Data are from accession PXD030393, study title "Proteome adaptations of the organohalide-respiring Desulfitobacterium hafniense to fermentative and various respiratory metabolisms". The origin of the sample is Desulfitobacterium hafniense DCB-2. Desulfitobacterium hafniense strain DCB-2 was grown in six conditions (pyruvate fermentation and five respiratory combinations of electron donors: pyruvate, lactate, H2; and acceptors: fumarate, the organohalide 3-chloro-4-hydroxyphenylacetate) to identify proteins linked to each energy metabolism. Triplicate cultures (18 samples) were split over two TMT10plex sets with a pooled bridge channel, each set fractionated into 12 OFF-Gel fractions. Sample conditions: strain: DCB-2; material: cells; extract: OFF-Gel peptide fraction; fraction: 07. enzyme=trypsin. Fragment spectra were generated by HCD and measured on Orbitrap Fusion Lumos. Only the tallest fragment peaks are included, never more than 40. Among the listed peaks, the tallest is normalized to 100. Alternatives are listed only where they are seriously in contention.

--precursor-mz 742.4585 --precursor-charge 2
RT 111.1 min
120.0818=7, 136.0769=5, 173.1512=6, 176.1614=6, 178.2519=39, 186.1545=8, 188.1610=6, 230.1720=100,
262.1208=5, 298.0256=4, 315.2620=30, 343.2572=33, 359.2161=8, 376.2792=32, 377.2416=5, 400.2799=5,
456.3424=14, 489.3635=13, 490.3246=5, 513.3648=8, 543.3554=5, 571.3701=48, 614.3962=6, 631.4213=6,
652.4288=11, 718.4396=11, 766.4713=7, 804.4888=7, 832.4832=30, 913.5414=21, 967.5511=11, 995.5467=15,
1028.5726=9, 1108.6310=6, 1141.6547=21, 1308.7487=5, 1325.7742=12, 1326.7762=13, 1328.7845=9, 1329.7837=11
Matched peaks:
y1: 376.2792
y2: 489.3635
y3: 652.4288
y4: 766.4713
y5: 913.5414
y6: 1028.5726
y7: 1141.6547
b1: 343.2572
b2: 456.3424
b3: 571.3701
b4: 718.4396
b5: 832.4832
b6: 995.5467
b7: 1108.6310
a1: 315.2620
a5: 804.4888
a6: 967.5511
FN internal: 262.1208
immonium F: 120.0818
immonium Y: 136.0769
cleaved tag: 230.1720
Potential peptides:
  [TMT6plex]-ILDFNYLK[TMT6plex] (confidence 99%)
Formula: C66[13C]8H116N12[15N]2O17 | Theoretical neutral mass: 1482.8852 Da | Precursor mass error: +11.6 ppm | Intensity explained: 72% | Bonds covered: 7 of 7 | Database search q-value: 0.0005 | Species: Desulfitobacterium hafniense | Measured neutral mass: 1482.902 Da | Peptide ends: one end was not made by the enzyme